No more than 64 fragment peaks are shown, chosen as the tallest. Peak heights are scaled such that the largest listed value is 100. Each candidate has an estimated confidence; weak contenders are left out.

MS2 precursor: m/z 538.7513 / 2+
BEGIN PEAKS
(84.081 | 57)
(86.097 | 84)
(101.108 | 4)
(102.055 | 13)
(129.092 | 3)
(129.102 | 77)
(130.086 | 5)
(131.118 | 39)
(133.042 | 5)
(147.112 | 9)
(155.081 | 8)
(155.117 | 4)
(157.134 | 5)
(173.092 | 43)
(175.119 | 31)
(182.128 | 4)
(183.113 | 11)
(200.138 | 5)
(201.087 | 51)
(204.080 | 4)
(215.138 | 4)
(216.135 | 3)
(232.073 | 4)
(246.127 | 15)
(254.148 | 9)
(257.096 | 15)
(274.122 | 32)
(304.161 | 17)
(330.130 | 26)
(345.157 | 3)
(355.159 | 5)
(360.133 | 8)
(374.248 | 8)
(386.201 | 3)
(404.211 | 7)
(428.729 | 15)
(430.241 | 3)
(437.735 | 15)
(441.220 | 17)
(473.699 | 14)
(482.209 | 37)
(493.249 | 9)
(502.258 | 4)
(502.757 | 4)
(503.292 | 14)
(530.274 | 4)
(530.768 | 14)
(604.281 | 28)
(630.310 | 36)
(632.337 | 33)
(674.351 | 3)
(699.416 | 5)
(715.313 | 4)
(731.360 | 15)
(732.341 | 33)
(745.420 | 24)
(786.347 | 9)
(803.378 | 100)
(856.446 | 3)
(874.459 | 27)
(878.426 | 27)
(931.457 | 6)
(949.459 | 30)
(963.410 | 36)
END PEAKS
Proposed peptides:
* IC(+57.02)AQYHER (99%)
PTMs: carbamidomethylation on C2; Error: +1.1 ppm; Intensity explained: 41%; Backbone bonds with an ion: 7 of 7; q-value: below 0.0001; Measured neutral mass: 1075.488 Da
Peaks accounted for: {"y6": 803.378, "Imm-L/I": 86.097, "y7++": 482.209, "y7": 963.410, "y5": 732.341, "b2": 274.122, "y1": 175.119, "y4": 604.281, "y2": 304.161, "y3": 441.220, "a2": 246.127, "y7-NH3++": 473.699, "Imm-E": 102.055, "y6-NH3": 786.347, "int C(+57.02)AQ": 360.133, "Imm-C(cam)": 133.042, "y5-NH3": 715.313, "b3": 345.157}
Likely also present: AEELEEAKR [z=2] - b2 201.087, b3 330.130, y3 374.248, y4 503.292, y5 632.337, y6 745.420, y7 874.459

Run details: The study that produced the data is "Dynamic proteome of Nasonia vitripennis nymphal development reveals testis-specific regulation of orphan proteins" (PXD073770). The sample under study is from Nasonia vitripennis. Cleaved with trypsin. The experiment used Q Exactive HF as its mass spectrometer.